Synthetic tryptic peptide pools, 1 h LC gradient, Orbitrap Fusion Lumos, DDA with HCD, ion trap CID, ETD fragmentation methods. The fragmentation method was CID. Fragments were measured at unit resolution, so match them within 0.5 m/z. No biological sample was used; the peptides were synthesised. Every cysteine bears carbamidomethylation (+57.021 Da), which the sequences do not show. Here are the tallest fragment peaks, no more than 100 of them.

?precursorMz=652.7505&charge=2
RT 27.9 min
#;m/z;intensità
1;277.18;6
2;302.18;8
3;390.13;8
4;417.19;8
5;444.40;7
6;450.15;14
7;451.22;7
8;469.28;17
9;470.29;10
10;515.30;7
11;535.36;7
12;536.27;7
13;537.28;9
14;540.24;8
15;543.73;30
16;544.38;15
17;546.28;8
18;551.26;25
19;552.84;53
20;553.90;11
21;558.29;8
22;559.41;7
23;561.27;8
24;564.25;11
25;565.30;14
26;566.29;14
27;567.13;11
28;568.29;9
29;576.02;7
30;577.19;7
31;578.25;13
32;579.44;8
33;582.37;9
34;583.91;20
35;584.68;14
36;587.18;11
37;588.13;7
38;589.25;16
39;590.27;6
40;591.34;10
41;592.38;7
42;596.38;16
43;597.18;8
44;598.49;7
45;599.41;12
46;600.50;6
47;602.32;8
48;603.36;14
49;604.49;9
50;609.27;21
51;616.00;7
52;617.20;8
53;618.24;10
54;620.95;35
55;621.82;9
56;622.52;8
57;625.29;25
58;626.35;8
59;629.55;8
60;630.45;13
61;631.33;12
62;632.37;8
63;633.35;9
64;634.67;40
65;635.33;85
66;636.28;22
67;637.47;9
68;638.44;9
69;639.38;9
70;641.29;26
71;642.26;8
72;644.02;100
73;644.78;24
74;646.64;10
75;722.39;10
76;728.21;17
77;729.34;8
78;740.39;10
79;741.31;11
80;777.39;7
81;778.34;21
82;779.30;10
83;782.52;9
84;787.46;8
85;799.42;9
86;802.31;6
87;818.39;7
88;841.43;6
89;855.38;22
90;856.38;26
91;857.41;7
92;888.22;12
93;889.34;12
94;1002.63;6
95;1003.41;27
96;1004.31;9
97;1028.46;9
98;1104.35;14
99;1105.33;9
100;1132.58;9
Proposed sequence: ISTDCYDM[Oxidation]FH, probability 0.99
Precursor error: +1.2 ppm | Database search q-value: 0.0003 | Observed mass: 1303.486 Da | Residues whose order the peaks leave open: M8-H10
Fragment matches:
- b3, 302.18
- b4, 417.19
- y3, 450.15
- y8-H2O++, 543.73
- y8++, 552.84
- y4, 565.30
- y9++, 596.38
- precursor-H2O++, 644.02
- b6-H2O, 722.39
- y5, 728.21
- y5 isotope, 729.34
- b6, 740.39
- b7, 855.38
- y6, 888.22
- y7, 1003.41
- y7 isotope, 1004.31
- y8, 1104.35
- y8 isotope, 1105.33